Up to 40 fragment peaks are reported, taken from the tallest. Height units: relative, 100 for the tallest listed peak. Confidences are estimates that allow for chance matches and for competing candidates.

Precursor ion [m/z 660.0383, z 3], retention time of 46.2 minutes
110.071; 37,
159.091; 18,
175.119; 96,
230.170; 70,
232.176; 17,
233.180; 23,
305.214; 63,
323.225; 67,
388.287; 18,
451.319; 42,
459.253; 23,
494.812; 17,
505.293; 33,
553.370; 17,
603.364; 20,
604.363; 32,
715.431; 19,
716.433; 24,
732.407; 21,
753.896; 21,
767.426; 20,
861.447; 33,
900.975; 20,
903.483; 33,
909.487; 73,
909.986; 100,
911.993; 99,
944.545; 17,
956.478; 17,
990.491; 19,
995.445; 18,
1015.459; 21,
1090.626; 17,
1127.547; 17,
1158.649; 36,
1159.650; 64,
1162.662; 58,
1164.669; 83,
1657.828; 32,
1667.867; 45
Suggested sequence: (+304.21)-K(+304.21)NHEEEMLALR
Probability: 0.99
Mods: a TMTpro tag on the N-terminus and a TMTpro tag on K1; Elemental formula: C73[13C]14H146N20[15N]4O25S; Precursor error: -1.6 ppm; Matched intensity: 23%; Bond coverage: 7 of 10; Protein match: Keratin, type I cytoskeletal 16 (KRT16, P08779); Organism: Homo sapiens
Ion assignments: 175.119 is y1; 603.364 is y5; 732.407 is y6; 861.447 is y7; 990.491 is y8; 1127.547 is y9; 494.812 is b3^2; 753.896 is b7^2; 110.071 is H immonium; 305.214 is tag ion

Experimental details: This sample is of Homo sapiens origin. The digestion used trypsin. The instrument was Orbitrap Exploris 480, and the fragmentation method was HCD.